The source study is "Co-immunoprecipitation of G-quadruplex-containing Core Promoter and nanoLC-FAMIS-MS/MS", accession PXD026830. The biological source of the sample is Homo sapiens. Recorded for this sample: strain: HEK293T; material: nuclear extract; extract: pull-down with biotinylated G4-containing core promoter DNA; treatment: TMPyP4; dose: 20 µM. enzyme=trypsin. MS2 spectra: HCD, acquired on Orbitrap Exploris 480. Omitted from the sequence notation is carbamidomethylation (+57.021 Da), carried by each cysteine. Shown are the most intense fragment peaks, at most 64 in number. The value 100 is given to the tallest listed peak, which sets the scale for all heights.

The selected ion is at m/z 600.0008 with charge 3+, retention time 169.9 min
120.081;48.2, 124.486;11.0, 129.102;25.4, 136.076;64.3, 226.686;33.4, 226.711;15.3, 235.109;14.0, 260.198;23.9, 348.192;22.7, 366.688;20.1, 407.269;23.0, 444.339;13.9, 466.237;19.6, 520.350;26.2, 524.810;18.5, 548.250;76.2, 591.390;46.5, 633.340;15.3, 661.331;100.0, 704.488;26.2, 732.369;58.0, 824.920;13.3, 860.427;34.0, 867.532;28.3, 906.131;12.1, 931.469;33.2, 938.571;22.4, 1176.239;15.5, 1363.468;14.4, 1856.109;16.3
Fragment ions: Imm-F 120.081 | y_1-H2O+ 129.102 | Imm-Y 136.076 | AY internal 235.109 | y_2+ 260.198 | AYL internal 348.192 | b_6++ 366.688 | y_3+ 407.269 | b_8++ 466.237 | y_4+ 520.350 | b_4+ 548.250 | y_5+ 591.390 | a_5+ 633.340 | b_5+ 661.331 | b_6+ 732.369 | b_7+ 860.427 | y_7+ 867.532 | b_8+ 931.469 | y_8+ 938.571
Top candidate: RDFELAQAYLALFLK [almost certain]
Mods: none
Monoisotopic mass: 1796.9825 Da
Mass error: -1.1 ppm
Cleavages seen: 9 of 14
Source protein: WD repeat-containing protein 36 (WDR36, Q8NI36)
Protein positions: 832-846
Species: Homo sapiens
Precursor neutral mass: 1796.981 Da